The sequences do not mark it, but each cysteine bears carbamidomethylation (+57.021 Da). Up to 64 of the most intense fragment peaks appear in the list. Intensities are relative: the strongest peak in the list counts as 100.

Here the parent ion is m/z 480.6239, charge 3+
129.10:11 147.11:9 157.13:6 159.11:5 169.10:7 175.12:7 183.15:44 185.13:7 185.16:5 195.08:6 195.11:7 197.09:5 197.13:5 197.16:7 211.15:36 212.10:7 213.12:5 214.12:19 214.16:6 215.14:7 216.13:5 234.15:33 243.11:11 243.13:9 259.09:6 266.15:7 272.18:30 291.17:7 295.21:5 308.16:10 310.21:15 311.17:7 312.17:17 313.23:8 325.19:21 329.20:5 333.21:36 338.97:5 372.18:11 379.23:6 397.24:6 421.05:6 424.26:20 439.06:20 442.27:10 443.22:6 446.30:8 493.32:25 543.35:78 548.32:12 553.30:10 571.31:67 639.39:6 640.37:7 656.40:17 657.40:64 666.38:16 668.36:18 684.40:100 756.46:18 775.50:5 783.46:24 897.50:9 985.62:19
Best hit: KALEEIVNPIVSK
Posterior probability: 0.99
Modified residues: none; Theoretical neutral mass: 1438.8395 Da; Precursor mass error: +7.2 ppm; Cleavages seen: 10 of 12; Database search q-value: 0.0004; From protein: Endoplasmic reticulum chaperone BIP (MGAL_10B043700, A0A8B6DZ82); Species: Mytilus galloprovincialis; Order taken from the database: K1-L3
Ions assigned: y1-H2O = 129.10 | y1 = 147.11 | int. AL-CO = 157.13 | int. PI-CO = 183.15 | int. AL = 185.13 | int. PI = 211.15 | int. NP = 212.10 | b4-NH3^2 = 213.12 | int. VN = 214.12 | y4-NH3^2 = 215.14 | y2-H2O = 216.13 | y2 = 234.15 | int. LE = 243.13 | int. EE = 259.09 | y5^2 = 272.18 | b3-H2O = 295.21 | int. PIV = 310.21 | int. VNP = 311.17 | b3 = 313.23 | int. NPI = 325.19 | y6^2 = 329.20 | y3 = 333.21 | int. LEE = 372.18 | int. PIVS = 397.24 | b4-H2O = 424.26 | b4 = 442.27 | y4 = 446.30 | y5 = 543.35 | b5-H2O = 553.30 | b5 = 571.31 | y6-H2O = 639.39 | y6-NH3 = 640.37 | a6 = 656.40 | y6 = 657.40 | b6-H2O = 666.38 | b6 = 684.40 | y7 = 756.46 | b7 = 783.46 | b8 = 897.50

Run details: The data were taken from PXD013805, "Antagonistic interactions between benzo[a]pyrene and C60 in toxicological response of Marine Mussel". In terms of species, the sample is from Mytilus galloprovincialis. Experimental condition: material: digestive gland. Proteins were subjected to digestion with trypsin. Instrument | LTQ Orbitrap Velos.